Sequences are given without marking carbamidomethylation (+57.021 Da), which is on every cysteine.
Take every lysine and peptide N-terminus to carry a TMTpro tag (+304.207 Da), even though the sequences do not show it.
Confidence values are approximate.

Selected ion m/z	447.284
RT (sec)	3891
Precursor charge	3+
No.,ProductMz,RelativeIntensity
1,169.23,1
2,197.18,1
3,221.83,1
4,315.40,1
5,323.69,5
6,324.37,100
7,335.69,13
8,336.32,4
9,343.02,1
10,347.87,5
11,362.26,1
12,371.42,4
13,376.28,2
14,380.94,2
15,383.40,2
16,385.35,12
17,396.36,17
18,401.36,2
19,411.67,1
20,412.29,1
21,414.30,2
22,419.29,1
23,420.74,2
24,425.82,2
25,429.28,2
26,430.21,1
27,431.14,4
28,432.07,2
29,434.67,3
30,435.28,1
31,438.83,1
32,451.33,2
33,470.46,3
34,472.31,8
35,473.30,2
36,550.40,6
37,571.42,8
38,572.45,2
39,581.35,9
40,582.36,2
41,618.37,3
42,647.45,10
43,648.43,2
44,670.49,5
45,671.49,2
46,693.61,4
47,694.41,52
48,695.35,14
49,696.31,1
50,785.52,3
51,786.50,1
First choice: HLDVVALLR
Confidence in the match: 90%
Mods: only the fixed ones
Calculated mass: 1338.8308 Da
Bond coverage: 4 of 8
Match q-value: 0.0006
Protein match: Voltage-dependent L-type calcium channel subunit alpha-1F (CACNA1F, O60840)
Observed mass: 1338.830 Da
Order taken from the database: H1-L2, D3-V4, L7-R9
Ion assignments:
335.69 b(3)++ or y(6)++
376.28 b(4)-H2O++
385.35 b(4)++
401.36 y(3)+
414.30 a(1)+
470.46 b(6)++
472.31 y(4)+
473.30 y(4)+ isotope
571.42 y(5)+
572.45 y(5)+ isotope
785.52 y(7)+
786.50 y(7)+ isotope

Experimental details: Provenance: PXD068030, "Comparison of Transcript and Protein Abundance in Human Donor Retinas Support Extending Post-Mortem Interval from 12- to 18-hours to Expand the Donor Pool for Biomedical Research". The sample was taken from Homo sapiens. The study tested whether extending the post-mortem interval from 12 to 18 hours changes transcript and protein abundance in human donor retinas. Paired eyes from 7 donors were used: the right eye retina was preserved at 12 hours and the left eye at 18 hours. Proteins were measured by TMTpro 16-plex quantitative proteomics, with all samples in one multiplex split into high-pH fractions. Sample conditions: material: retina (macular punch inferior to fovea); mixed in multiplex: post-mortem interval 12 h and 18 h, 7 donors; fraction: high pH fraction 31% acetonitrile. For digestion, trypsin was used. The peptide ions were fragmented by CID; the mass spectrometer was Orbitrap Eclipse. Fragment tolerance: 0.5 m/z.